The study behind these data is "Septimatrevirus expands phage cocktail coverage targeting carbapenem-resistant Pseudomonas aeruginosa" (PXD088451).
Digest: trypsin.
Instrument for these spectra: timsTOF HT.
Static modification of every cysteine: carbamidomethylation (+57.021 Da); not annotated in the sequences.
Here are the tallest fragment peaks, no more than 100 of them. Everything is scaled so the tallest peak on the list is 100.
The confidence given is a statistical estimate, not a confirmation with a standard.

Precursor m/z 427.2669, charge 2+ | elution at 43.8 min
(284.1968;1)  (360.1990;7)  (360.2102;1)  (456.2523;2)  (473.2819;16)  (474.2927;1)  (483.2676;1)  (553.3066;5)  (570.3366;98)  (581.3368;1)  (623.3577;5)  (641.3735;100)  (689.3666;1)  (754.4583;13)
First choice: VLAPANLR, 99%
Theoretical neutral mass: 852.5181 Da | Precursor error: +1.3 ppm | Cleavages seen: 4 of 7 | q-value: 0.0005 | Measured neutral mass: 852.519 Da | Residues whose order the peaks leave open: A5-R8
Fragment annotation: b3 (284.1968); y4-17 (456.2523); y4 (473.2819); y5-17 (553.3066); y5 (570.3366); y6 (641.3735); y7 (754.4583)